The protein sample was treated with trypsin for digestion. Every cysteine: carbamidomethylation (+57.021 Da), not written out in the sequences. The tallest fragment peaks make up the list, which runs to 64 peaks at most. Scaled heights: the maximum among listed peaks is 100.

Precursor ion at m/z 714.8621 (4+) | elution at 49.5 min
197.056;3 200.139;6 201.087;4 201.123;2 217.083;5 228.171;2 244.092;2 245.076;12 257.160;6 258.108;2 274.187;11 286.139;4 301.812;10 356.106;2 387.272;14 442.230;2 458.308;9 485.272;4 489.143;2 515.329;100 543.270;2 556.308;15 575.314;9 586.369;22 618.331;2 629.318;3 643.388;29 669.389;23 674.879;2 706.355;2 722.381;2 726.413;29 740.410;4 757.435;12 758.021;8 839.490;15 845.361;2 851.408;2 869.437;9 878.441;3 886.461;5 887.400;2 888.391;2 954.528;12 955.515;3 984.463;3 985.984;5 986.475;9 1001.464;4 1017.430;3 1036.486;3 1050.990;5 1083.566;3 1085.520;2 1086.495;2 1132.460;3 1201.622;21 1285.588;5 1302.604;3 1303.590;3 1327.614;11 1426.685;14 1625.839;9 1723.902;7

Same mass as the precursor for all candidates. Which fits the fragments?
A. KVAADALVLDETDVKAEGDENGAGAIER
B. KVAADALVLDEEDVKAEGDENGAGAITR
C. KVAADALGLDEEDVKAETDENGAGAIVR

C: KVAADALGLDEEDVKAETDENGAGAIVR.

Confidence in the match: 99%
Assignments:
200.14,int KA
201.09,int AE
217.08,int TD
228.17,b2
244.09,int EN
245.08,int DE
257.16,y2-17
258.11,int AAD
274.19,y2
286.14,int GLD
387.27,y3
458.31,y4
485.27,b5
489.14,int DEED
515.33,y5
543.27,y11-17^2
556.31,b6
586.37,y6
643.39,y7
669.39,b7
726.41,b8
740.41,y8-17
757.44,y8
839.49,b9
869.44,y9-17
878.44,y17-18^2
886.46,y9
954.53,b10
984.46,y10-17
985.98,b19^2
1083.57,b11
1085.52,y11-17
1285.59,y13-17
1302.60,y13
1327.61,b13
1426.69,b14
1625.84,b16